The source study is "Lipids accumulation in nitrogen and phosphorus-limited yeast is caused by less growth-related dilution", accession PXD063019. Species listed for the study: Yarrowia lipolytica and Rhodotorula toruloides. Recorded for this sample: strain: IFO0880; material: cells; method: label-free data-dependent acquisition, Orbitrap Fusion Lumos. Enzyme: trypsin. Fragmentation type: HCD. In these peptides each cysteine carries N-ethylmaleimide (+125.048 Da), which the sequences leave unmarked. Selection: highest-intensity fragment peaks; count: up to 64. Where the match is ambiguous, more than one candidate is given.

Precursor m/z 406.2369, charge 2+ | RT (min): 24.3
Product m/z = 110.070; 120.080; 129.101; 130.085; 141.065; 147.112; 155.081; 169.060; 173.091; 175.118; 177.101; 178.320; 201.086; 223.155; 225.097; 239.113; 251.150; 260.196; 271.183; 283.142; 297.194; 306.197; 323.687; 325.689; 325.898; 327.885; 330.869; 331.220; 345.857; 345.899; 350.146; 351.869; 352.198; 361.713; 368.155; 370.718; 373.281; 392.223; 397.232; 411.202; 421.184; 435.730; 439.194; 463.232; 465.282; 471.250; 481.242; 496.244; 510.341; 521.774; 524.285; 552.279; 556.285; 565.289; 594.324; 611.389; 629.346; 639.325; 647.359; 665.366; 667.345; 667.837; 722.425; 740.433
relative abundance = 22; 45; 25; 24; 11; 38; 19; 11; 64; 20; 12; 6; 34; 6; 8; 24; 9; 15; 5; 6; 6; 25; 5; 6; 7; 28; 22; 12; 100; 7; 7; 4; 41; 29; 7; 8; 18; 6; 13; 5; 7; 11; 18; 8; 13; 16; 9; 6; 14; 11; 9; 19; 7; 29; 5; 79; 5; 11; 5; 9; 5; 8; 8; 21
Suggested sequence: AETHILK (0.99)
Modified residues: none
Formula: C36H62N10O11
Precursor error: -0.9 ppm
Observed mass: 810.459 Da
Residues the ladder does not order: none
Identified fragments: 611.389 = y5 | 173.091 = a2 | 352.198 = int(THI) | 147.112 = y1 | 201.086 = b2 | 361.713 = y6-18^2 | 129.101 = y1-18 | 306.197 = y5^2 | 239.113 = int(TH) | 130.085 = y1-17 | 110.070 = immonium H | 740.433 = y6 | 552.279 = b5 | 373.281 = y3 | 439.194 = b4 | 260.196 = y2 | 510.341 = y4 | 397.232 = prec-18^2 | 465.282 = int(THIL) | 524.285 = a5 | 251.150 = int(HI) | 665.366 = b6 | 481.242 = int(ETHI) | 370.718 = y6^2 | 722.425 = y6-18 | 421.184 = b4-18 | 368.155 = int(ETH) | 350.146 = int(ETH-18) | 223.155 = int(HI-28) | 297.194 = y5-18^2 | 647.359 = b6-18 | 411.202 = a4